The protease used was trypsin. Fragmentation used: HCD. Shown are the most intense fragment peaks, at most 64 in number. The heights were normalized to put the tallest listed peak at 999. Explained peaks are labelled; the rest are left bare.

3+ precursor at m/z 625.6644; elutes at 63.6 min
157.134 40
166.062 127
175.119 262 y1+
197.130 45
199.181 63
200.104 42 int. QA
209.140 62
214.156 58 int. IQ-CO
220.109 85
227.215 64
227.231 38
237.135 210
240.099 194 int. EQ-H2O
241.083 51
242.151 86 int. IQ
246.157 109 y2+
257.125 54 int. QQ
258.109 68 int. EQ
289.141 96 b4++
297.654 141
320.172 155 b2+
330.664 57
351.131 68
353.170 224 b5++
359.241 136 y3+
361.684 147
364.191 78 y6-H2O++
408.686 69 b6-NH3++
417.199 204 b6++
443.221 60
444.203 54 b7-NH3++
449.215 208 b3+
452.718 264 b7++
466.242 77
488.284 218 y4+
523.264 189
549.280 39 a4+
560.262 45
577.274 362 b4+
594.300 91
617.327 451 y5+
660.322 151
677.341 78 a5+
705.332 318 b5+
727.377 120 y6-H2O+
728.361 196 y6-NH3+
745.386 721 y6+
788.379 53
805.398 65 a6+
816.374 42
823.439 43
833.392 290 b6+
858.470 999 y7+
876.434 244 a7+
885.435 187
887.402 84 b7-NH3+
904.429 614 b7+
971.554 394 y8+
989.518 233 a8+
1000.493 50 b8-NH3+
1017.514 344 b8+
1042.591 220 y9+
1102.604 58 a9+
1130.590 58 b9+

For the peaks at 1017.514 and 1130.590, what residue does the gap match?
A gap of 113.076 fits leucine or isoleucine (L/I), residue mass 113.084.

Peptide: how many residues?
A total of 15 residues.

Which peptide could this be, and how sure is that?
#1 RYEQQQAIIQEELAR, probability 99%

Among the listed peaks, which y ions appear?
y1, y2, y3, y4, y5, y6, y7, y8 and y9.

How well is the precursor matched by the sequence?
Expected m/z 625.6622; deviation +3.6 ppm.

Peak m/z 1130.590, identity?
The peak at m/z 1130.590 comes from b9+, that is, the first 9 residues (RYEQQQAII), charge 1+.